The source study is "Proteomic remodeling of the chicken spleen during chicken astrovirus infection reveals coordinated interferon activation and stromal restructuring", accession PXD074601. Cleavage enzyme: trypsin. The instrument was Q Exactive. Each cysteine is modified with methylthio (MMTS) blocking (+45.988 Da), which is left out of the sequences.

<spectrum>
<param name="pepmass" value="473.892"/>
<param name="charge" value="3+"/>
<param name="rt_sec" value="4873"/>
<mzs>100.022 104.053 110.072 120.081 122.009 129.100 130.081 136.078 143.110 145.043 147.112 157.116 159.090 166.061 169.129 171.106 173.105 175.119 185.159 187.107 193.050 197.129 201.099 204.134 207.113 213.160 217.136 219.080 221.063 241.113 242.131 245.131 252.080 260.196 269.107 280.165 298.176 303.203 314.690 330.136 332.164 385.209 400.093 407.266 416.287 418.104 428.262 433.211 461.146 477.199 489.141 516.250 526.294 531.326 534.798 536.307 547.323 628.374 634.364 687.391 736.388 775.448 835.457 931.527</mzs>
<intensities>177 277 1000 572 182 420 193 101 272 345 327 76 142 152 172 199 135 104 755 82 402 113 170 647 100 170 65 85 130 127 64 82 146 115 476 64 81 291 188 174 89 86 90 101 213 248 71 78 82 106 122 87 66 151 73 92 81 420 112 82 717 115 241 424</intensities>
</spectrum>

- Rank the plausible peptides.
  {"ACMHPVTSMLVGK": "confident, 99%"}

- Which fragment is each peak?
  imm. M: 104.053
imm. H: 110.072
y1+: 147.112
y2-NH3+: 187.107
y2+: 204.134
PVT-H2O internal: 280.165
PVT internal: 298.176
y3+: 303.203
SML internal: 332.164
PVTS internal: 385.209
y4+: 416.287
CMH internal: 418.104
TSML internal: 433.211
a4+: 461.146
b4+: 489.141
PVTSM internal: 516.250
y10++: 534.798
y5+: 547.323
y6+: 634.364
y9+: 931.527
Another precursor seems to contribute: IVAEEFLK (2+), giving b2+ 213.160, y2+ 260.196, y3+ 407.266, y4+ 536.307, y6+ 736.388, y7+ 835.457